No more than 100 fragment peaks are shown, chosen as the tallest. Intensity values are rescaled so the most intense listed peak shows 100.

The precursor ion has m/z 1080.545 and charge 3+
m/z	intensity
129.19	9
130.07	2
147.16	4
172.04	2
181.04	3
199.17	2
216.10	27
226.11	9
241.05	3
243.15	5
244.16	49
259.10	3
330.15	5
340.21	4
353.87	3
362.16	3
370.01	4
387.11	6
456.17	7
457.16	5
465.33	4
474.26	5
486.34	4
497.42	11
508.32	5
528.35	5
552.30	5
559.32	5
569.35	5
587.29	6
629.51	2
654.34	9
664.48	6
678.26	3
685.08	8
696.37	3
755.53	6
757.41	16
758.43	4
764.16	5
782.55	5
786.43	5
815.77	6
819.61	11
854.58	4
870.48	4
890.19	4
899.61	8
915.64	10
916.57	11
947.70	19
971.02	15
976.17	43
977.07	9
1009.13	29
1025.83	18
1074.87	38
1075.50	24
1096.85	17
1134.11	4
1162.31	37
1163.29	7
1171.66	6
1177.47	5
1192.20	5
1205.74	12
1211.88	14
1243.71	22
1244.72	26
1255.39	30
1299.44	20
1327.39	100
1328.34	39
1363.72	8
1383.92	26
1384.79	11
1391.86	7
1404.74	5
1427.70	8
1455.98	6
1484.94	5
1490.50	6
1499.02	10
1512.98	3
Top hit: SQNGSLGSSVMAAVGPPRSEGPHHITSTPGVPK 99%
PTMs: none
Chemical formula: C137H223N43O46S
Theoretical neutral mass: 3238.6153 Da
Intensity explained: 59%
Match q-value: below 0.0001
Protein: Signal-induced proliferation-associated 1-like protein 1 (Sipa1l1, Q8C0T5)
Organism: Mus musculus
Neutral mass: 3238.613 Da
Ion assignments: 129.19 (y1-H2O); 147.16 (y1); 216.10 (b2); 226.11 (y2-H2O); 244.16 (y2); 330.15 (b3); 387.11 (b4); 456.17 (b5-H2O); 474.26 (b5); 497.42 (y5); 559.32 (a6); 569.35 (b6-H2O); 587.29 (b6); 664.48 (y13 2+); 786.43 (y8); 947.70 (y18 2+ or b29 3+); 971.02 (y30 3+); 976.17 (y19 2+); 1009.13 (y31 3+); 1025.83 (y20 2+); 1074.87 (precursor-H2O 3+); 1096.85 (y22 2+); 1162.31 (y23 2+); 1211.88 (y24 2+); 1255.39 (y25 2+); 1327.39 (y27 2+); 1383.92 (y28 2+); 1427.70 (y29 2+); 1455.98 (y30 2+); 1499.02 (b31 2+); 1512.98 (y31 2+)

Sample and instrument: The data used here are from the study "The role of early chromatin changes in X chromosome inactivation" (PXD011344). Species sampled: Mus musculus. Conditions of this sample: strain: TX1072 female embryonic stem cell line or derived clone; material: embryonic stem cell nuclear extract; extract: anti-FLAG immunoprecipitation, on-bead digest. The proteins underwent trypsin digestion. MS2 spectra: HCD, acquired on Orbitrap Fusion. The fragment scans are low resolution (about ±0.5 m/z).